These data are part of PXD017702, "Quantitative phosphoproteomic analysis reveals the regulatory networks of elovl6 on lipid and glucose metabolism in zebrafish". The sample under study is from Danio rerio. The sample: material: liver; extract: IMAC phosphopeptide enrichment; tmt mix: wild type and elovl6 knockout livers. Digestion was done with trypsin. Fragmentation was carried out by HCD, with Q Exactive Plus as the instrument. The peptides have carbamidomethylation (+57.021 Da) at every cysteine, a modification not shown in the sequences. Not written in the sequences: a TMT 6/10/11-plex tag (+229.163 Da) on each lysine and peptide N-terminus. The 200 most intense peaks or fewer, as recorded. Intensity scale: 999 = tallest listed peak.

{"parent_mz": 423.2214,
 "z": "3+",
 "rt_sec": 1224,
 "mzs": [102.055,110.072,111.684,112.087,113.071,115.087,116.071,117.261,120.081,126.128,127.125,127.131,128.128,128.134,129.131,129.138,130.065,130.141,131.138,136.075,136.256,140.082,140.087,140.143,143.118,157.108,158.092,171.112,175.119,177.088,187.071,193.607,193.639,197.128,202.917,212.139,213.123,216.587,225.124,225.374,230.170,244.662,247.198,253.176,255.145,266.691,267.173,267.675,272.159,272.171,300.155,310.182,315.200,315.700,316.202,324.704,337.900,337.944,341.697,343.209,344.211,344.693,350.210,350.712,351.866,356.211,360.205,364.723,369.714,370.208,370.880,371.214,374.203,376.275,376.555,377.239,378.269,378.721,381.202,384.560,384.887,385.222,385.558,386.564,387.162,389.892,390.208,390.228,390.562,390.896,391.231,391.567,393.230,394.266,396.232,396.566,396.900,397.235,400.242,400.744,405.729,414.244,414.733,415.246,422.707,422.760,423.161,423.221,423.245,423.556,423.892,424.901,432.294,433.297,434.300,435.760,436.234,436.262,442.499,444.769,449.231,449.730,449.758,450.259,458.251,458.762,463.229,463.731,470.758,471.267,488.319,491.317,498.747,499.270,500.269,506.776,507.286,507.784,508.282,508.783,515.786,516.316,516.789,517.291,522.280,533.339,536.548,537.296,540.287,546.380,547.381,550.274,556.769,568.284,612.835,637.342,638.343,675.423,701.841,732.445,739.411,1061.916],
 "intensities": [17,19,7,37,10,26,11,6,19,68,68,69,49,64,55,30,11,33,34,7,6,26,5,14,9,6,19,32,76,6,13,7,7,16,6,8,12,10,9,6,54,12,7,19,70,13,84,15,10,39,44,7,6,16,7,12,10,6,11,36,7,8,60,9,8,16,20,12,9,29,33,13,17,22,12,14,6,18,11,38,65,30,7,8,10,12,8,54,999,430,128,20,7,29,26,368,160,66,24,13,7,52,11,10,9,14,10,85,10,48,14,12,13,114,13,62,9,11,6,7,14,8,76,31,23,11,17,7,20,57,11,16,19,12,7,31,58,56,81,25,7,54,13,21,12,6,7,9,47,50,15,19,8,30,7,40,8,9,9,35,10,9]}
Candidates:
  FRPS(ph)GAAPR, 99%
Mods: phosphorylation on S4 | Formula: C50[13C]4H88N16[15N]O16P | Precursor mass error: -1.1 ppm | Matched intensity: 56% | Backbone bonds with an ion: 8 of 8 | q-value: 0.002 | Organism: Danio rerio | Measured neutral mass: 1266.642 Da | Stretches of unproven order: none
Peak identities: 175.119 is y1 +R, 272.171 is y2 +P, 343.209 is y3 +A, 414.244 is y4 +A, 471.267 is y5 +G, 377.239 is b1 +F, 533.339 is b2 +R, 267.173 is b2²⁺, 315.700 is b3²⁺ +P, 463.229 is b6²⁺ +S(ph)GA, 498.747 is b7²⁺ +A, 157.108 is y1-H2O, 158.092 is y1-NH3, 255.145 is y2-NH3, 540.287 is y6-H3PO4, 637.342 is y7-H3PO4, 516.316 is b2-NH3, 350.210 is b4-H3PO4²⁺, 378.721 is b5-H3PO4²⁺, 449.758 is b7-H3PO4²⁺, 390.562 is p-H3PO4³⁺, 423.221 is p³⁺, 112.087 is imm(R-NH3), 120.081 is imm(F), 230.170 is whole tag, 126.128 is tag reporter, 127.125 is tag reporter, 127.131 is tag reporter, 128.128 is tag reporter, 128.134 is tag reporter, 129.131 is tag reporter, 129.138 is tag reporter, 130.141 is tag reporter, 131.138 is tag reporter, 267.675 is b2²⁺ iso1, 316.202 is b3²⁺ iso1, 344.211 is y3 iso1, 350.712 is b4-H3PO4²⁺ iso1, 390.896 is p-H3PO4³⁺ iso1, 391.231 is p-H3PO4³⁺ iso2, 391.567 is p-H3PO4³⁺ iso3, 415.246 is y4 iso1, 423.556 is p³⁺ iso1, 423.892 is p³⁺ iso2, 450.259 is b7-H3PO4²⁺ iso1, 463.731 is b6²⁺ iso1, 638.343 is y7-H3PO4 iso1